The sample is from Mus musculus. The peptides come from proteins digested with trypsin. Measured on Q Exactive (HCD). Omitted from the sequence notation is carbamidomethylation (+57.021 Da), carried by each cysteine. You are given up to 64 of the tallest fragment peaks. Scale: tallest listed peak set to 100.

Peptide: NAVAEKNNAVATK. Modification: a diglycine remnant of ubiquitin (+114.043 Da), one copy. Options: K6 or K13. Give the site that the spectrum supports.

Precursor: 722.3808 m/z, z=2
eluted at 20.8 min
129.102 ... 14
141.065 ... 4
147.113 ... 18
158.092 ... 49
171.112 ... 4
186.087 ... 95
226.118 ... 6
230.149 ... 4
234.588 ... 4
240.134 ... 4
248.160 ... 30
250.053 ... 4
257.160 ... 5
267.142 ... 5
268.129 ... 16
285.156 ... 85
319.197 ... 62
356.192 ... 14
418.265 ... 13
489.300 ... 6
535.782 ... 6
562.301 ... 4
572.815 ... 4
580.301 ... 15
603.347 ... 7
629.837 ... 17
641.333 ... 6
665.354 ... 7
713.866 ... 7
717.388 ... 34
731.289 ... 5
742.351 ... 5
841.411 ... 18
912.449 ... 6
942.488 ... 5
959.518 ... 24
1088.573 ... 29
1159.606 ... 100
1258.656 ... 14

Fits K6, not K13: y1 at 147.113, y2 at 248.160 and y3 at 319.197. The modification is assigned to K6: NAVAEK[GG]NNAVATK.

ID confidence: 99%
What each peak is:
| m/z | ion |
|---|---|
| 147.113 | y1 +K |
| 248.160 | y2 +T |
| 319.197 | y3 +A |
| 418.265 | y4 +V |
| 489.300 | y5 +A |
| 603.347 | y6 +N |
| 717.388 | y7 +N |
| 959.518 | y8 +K[GG] |
| 1088.573 | y9 +E |
| 1159.606 | y10 +A |
| 580.301 | y10++ |
| 1258.656 | y11 +V |
| 629.837 | y11++ |
| 665.354 | y12++ +A |
| 186.087 | b2 +NA |
| 285.156 | b3 +V |
| 356.192 | b4 +A |
| 841.411 | b7 +EK[GG]N |
| 129.102 | y1-H2O |
| 230.149 | y2-H2O |
| 942.488 | y8-NH3 |
| 535.782 | y9-H2O++ |
| 267.142 | b3-H2O |
| 268.129 | b3-NH3 |
| 158.092 | a2 |
| 257.160 | a3 |
| 713.866 | precursor-NH3++ |
| 171.112 | int AV |